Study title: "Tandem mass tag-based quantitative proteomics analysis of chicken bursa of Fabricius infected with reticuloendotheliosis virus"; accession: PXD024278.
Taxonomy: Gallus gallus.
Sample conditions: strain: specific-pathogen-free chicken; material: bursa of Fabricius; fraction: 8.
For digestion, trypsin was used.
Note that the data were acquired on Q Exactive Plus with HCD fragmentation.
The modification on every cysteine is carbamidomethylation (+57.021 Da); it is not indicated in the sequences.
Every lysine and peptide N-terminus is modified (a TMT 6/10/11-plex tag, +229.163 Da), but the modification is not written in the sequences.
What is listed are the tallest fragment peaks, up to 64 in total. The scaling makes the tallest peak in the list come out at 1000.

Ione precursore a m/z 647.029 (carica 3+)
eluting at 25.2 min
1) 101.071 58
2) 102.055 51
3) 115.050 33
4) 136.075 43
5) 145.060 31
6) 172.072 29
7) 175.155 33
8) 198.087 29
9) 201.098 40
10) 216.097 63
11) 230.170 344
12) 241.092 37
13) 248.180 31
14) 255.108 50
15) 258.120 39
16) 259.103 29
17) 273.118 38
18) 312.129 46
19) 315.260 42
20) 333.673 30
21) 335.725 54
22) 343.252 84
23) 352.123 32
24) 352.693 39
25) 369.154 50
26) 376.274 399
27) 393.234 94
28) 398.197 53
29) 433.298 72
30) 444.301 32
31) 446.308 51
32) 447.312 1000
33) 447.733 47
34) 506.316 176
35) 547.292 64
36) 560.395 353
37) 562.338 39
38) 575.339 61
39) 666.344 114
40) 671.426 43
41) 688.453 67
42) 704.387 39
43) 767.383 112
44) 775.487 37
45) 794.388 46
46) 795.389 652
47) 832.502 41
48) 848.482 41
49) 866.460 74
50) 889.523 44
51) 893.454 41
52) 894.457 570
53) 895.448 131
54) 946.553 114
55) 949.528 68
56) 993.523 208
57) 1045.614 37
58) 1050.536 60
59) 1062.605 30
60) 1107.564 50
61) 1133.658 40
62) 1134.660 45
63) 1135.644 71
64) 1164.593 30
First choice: YICEVVGGGSQIAK [near certain]
Calculated mass: 1938.0650 Da
Share of listed intensity explained: 75%
Bond coverage: 13 of 13
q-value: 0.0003
Measured neutral mass: 1938.065 Da
Residues whose order the peaks leave open: none
Ion assignments: 376.274 y1, 447.312 y2, 560.395 y3, 688.453 y4, 775.487 y5, 832.502 y6, 889.523 y7, 946.553 y8, 1045.614 y9, 393.234 b1, 506.316 b2, 666.344 b3, 795.389 b4, 894.457 b5, 993.523 b6, 1050.536 b7, 1107.564 b8, 1164.593 b9, 671.426 y4-NH3, 866.460 a5, 115.050 GG internal, 145.060 GS internal, 172.072 GGG internal, 198.087 SQ-H2O internal, 216.097 SQ internal, 255.108 GSQ-H2O internal, 259.103 GGGS internal, 273.118 GSQ internal, 101.071 imm Q, 102.055 imm E, 136.075 imm Y, 230.170 intact tag